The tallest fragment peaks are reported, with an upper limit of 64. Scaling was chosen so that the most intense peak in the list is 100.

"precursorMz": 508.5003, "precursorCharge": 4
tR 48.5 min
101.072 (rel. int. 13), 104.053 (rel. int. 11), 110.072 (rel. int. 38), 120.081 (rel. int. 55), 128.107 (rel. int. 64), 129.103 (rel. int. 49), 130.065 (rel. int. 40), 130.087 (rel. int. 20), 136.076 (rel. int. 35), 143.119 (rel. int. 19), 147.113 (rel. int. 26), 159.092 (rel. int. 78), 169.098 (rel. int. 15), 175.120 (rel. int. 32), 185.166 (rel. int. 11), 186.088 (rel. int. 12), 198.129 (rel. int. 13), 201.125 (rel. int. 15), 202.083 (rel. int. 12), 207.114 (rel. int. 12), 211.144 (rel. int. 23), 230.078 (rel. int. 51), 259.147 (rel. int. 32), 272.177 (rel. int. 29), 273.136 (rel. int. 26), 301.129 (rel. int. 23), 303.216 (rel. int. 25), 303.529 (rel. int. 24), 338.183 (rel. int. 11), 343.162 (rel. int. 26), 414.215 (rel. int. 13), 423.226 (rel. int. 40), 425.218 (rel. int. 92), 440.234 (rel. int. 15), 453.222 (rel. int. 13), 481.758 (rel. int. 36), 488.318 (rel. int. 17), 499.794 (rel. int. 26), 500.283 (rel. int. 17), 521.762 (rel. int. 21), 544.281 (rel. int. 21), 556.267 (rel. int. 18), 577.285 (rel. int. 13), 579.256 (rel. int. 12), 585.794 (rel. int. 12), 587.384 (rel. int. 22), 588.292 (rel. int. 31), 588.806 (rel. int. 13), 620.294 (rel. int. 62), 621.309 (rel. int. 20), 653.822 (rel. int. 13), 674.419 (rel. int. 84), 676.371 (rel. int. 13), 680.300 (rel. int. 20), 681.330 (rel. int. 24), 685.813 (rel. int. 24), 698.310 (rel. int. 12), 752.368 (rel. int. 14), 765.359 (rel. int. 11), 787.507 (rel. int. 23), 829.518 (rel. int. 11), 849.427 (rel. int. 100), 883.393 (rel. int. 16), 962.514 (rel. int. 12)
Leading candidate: LSHN[+0.9840]GSTANWLPAHFYSK
Match confidence: 0.95
PTMs: deamidation on N4
Formula: C93H131N25O27
Calculated mass: 2029.9646 Da
Matched intensity: 41%
Bond coverage: 10 of 17
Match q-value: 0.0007
Measured neutral mass: 2029.972 Da
Order taken from the database: L1-S2, N4-T7, A8-N9, F15-S17
Marked peaks: 147.113 is y1 | 544.281 is y4 | 681.330 is y5 | 752.368 is y6 | 849.427 is y7 | 425.218 is y7++ | 962.514 is y8 | 481.758 is y8++ | 201.125 is b2 | 338.183 is b3 | 698.310 is b7 | 883.393 is b9 | 129.103 is y1-H2O | 130.087 is y1-NH3 | 579.256 is b6-H2O | 680.300 is b7-H2O | 414.215 is internal-NWL | 453.222 is internal-PAHF | 110.072 is immonium H | 120.081 is immonium F | 136.076 is immonium Y | 159.092 is immonium W

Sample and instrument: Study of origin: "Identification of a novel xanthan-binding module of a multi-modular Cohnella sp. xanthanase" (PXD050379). Biological source: Cohnella sp. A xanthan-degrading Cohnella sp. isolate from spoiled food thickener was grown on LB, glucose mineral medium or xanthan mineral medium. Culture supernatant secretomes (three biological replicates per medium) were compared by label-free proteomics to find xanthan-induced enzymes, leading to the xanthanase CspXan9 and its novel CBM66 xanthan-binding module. Culture supernatants in LDS buffer, short NuPAGE run, in-gel trypsin digestion; nanoLC C18 110 min gradient on Q Exactive HF-X, positive DDA HCD; MaxQuant LFQ. Experimental condition: strain: 56 VKM B-36720; genome: JAZDQE000000000; material: culture supernatant (secretome); extract: in-gel tryptic digest. Protease: trypsin. Frag. method: HCD.